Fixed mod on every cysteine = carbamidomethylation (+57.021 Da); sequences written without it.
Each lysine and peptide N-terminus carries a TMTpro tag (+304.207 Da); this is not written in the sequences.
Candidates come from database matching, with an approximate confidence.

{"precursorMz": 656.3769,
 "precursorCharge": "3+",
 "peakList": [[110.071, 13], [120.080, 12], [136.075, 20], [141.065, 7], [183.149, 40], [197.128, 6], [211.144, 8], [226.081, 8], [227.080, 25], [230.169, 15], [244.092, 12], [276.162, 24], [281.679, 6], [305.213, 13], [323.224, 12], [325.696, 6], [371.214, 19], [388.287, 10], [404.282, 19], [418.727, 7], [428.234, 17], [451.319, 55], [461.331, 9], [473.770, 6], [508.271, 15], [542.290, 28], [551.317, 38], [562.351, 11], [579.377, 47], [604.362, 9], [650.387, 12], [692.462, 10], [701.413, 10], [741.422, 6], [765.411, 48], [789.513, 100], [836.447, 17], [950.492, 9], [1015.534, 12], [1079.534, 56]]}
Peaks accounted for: 789.513 = y4, 1079.534 = b7, 451.319 = y1, 765.411 = b4, 579.377 = y2, 183.149 = internal-PI-CO, 551.317 = b2, 404.282 = b1, 836.447 = b5, 305.213 = tag ion, 1015.534 = b7-CH4SO, 244.092 = internal-NE, 650.387 = b3, 562.351 = y2-NH3, 701.413 = b4-CH4SO, 692.462 = y3, 950.492 = b6, 226.081 = internal-NE-H2O, 211.144 = internal-PI, 281.679 = y2-NH3++, 197.128 = internal-VP
Possible peptides: {"VM[Oxidation]VDANEVPIQK": "almost certain, 99%"}
Elemental formula: C74[13C]14H149N17[15N]4O26S; Precursor mass error: +1.7 ppm; Explained intensity: 67%; Cleavages seen: 11 of 11; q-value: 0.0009; Protein match: Glycine amidinotransferase, mitochondrial (Gatm, P50442); Position in protein: 370-381; Taxon: Rattus norvegicus; Neutral mass: 1966.109 Da; Order taken from the database: none

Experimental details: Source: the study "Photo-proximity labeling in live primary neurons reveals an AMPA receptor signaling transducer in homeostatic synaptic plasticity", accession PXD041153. The sample derives from Rattus norvegicus. The sample: material: primary neurons. Peptides were generated by digestion with trypsin. Instrument = Orbitrap Exploris 480. The software merged each recognised isotope cluster into one peak at charge 1.